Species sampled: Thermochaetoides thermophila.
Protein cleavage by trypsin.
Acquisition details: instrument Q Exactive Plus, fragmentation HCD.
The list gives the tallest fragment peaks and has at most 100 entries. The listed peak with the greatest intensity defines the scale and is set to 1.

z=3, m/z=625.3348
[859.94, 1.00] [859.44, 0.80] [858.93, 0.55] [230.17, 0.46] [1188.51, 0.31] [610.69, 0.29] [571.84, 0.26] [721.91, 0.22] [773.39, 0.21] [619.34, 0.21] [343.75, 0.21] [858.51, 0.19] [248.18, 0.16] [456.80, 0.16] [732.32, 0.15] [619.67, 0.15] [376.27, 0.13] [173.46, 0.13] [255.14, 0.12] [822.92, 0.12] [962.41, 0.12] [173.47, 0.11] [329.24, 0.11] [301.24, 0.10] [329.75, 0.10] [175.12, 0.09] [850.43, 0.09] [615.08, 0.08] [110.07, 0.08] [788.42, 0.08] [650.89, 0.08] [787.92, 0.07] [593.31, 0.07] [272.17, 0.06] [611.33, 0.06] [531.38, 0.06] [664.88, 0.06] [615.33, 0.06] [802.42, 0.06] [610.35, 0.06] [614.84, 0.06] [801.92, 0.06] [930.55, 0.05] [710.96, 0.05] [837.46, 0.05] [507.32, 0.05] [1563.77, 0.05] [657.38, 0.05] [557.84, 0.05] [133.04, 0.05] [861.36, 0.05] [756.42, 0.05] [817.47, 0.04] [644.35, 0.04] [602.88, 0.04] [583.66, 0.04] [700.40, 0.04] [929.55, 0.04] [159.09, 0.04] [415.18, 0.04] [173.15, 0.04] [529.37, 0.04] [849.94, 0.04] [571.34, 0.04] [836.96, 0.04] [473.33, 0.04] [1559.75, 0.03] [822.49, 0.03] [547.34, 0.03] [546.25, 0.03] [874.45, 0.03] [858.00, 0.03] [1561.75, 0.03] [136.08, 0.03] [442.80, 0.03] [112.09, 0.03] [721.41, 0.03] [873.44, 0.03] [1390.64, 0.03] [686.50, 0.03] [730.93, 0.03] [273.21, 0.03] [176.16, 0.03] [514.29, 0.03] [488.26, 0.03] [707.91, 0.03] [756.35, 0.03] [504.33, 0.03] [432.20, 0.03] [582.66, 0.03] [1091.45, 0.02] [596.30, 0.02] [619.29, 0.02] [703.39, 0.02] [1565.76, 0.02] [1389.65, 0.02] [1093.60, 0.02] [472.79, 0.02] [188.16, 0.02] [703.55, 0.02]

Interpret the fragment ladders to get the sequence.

A precursor at m/z 625.3348 with charge 3+ means a neutral mass of 1872.983 Da.

The y-ion series, read from the C-terminus, with a start of 19.018 (water plus a proton):
y1 175.12: +156.10 = R
y2 272.17: +97.05 = P
y3 432.20: +160.03 = C(+57.02)
y4 546.25: +114.05 = N
y5 732.32: +186.07 = W
y6 861.36: +129.04 = E
y7 962.41: +101.05 = T
y8 1091.45: +129.04 = E
y9 1188.51: +97.06 = P
Last y ion to whole peptide (MH+): 685.48 = a gap consistent with K(+229.16) + V, after taking off the terminal +229.16

Take a proton (1.007) as the start and read the b series from the N-terminus:
b1 329.24: +328.23 = V with the terminal +229.16
b2 686.50: +357.26 = K(+229.16)

Record: peptide [+229.1629]-VK[+229.1629]PETEWNC[+57.0215]PR, matched; mass 1872.992 Da, calculated.

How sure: 0.99
Fragment matches: 112.09 imm. R-NH3, 133.04 imm. C(cam), 159.09 imm. W, 175.12 y1, 230.17 tag ion, 255.14 y2-NH3, 272.17 y2, 301.24 a1, 329.24 b1, 343.75 b2++, 415.18 y3-NH3, 432.20 y3, 456.80 b4++, 507.32 b5++, 546.25 y4, 571.84 b6++, 664.88 b7++, 686.50 b2, 721.91 b8++, 732.32 y5, 773.39 y10++, 801.92 b9++, 802.42 b9++ 13C, 861.36 y6, 962.41 y7, 1091.45 y8, 1188.51 y9